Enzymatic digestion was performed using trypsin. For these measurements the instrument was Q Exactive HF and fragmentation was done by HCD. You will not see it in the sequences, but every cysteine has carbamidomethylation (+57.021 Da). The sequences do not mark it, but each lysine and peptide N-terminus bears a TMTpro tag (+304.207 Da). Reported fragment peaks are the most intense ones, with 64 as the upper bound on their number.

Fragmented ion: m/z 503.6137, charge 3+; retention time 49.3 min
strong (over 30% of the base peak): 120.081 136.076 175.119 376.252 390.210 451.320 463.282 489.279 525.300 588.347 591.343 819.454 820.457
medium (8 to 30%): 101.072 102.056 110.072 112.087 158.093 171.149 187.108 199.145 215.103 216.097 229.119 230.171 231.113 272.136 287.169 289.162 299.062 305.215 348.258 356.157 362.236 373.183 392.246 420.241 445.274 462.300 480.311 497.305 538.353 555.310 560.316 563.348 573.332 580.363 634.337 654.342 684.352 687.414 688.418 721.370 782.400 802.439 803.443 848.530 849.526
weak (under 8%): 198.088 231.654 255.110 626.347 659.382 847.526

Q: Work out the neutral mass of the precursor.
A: By the relation M = (m/z − 1.00728) × 3, M is 1507.819 Da.

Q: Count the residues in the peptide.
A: Residues: 7.

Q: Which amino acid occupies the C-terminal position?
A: Residue: lysine (K).

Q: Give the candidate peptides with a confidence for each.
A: GYEQFEK
Estimated probability: 0.98

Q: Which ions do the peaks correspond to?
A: 101.07 [Imm-Q], 102.06 [Imm-E], 120.08 [Imm-F], 136.08 [Imm-Y], 305.22 [intact tag], 362.24 [b1], 451.32 [y1], 497.31 [a2], 525.30 [b2], 580.36 [y2], 626.35 [a3], 654.34 [b3], 782.40 [b4]
Further peaks fit a co-eluting peptide: ASQLDVVVTNR/3 at m/z 502.63, with 175.12 [y1], 289.16 [y2], 390.21 [y3], 463.28 [b2], 489.28 [y4], 588.35 [y5], 591.34 [b3], 687.41 [y6], 802.44 [y7], 819.45 [b5]